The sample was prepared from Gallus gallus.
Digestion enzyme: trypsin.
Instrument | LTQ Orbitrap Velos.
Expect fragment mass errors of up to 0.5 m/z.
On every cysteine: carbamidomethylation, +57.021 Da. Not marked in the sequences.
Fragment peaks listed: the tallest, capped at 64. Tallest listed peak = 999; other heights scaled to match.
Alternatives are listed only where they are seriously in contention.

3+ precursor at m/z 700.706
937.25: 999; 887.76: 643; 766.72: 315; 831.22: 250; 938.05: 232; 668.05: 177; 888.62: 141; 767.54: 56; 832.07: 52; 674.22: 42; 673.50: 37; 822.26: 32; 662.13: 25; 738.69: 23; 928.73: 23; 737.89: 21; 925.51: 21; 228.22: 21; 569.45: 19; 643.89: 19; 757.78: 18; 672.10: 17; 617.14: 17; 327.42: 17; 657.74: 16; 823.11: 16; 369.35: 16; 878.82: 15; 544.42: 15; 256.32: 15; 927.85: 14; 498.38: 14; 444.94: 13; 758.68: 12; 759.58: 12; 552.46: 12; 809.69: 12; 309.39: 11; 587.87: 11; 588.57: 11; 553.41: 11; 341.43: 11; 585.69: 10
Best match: VKVLEGELQSEATRQQER (0.99)
Monoisotopic mass: 2099.0971 Da
Bonds covered: 7 of 17
Neutral mass: 2099.096 Da
Labelled peaks: 228.22 = b2; 668.05 = y17^3; 673.50 = y11^2; 737.89 = y12^2; 766.72 = y13^2; 831.22 = y14^2; 887.76 = y15^2; 937.25 = y16^2